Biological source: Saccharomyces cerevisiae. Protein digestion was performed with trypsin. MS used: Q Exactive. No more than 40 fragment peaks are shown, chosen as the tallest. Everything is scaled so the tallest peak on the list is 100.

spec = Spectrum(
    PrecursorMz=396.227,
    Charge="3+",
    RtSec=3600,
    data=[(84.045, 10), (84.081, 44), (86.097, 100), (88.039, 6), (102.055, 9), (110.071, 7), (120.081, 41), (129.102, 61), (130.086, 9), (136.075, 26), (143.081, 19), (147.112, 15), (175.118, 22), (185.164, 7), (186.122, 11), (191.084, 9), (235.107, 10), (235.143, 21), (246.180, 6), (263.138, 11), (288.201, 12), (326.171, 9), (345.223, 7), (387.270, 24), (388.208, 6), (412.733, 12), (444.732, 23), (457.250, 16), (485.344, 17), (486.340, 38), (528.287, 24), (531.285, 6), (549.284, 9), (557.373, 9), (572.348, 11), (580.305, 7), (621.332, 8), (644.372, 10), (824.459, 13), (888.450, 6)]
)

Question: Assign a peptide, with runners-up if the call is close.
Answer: IGKPM[Oxidation]IENLR
P(correct): 98%

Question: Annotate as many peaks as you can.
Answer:
imm. E-H2O 84.05
imm. K-NH3 84.08
imm. L/I 86.10
imm. E 102.06
y1 175.12
y2 288.20
y7-CH4SO 2+ 412.73
y7 2+ 444.73
y9-H2O 2+ 528.29
y4 531.29
y5 644.37
y7-CH4SO 824.46
y7 888.45

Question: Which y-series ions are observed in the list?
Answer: y1, y2, y4, y5 and y7.

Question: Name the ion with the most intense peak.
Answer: At m/z 86.097: imm. L/I, corresponding to the immonium ion of leucine or isoleucine.

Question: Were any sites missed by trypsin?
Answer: No, none.

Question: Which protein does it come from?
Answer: Sterol esterase 2 (YEH2, Q07950), residues 524 to 533.